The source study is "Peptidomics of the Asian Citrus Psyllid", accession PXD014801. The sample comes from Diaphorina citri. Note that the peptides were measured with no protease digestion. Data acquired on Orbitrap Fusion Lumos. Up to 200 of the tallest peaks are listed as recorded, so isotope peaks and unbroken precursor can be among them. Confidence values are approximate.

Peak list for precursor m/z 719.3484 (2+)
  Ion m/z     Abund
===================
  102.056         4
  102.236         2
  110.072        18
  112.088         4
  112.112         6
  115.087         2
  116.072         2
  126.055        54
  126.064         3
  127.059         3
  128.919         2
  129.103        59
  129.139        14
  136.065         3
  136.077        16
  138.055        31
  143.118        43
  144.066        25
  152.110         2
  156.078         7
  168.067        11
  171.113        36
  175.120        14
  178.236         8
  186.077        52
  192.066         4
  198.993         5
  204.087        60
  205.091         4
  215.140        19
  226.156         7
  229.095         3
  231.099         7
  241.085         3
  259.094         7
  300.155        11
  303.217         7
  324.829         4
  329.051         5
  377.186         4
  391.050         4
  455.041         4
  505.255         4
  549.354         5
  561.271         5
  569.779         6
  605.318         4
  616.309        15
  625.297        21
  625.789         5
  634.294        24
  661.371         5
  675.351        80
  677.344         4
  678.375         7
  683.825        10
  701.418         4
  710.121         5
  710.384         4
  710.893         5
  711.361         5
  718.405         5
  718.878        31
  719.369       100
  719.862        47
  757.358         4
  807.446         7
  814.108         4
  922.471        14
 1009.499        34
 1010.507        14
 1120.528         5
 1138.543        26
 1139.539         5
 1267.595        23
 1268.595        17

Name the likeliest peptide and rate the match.
AVEESDEEFVKR (confidence 99%)

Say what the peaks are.
102.056  imm. E
112.088  imm. R-NH3
143.118  a2
171.113  b2
175.120  y1
300.155  b3
303.217  y2
505.255  y8 2+
549.354  y4
561.271  y9-NH3 2+
569.779  y9 2+
625.297  y10-H2O 2+
625.789  y10-NH3 2+
634.294  y10 2+
661.371  y5-NH3
683.825  y11 2+
807.446  y6
922.471  y7
1009.499  y8
1010.507  y8 isotope
1120.528  y9-H2O
1138.543  y9
1139.539  y9 isotope
1267.595  y10
1268.595  y10 isotope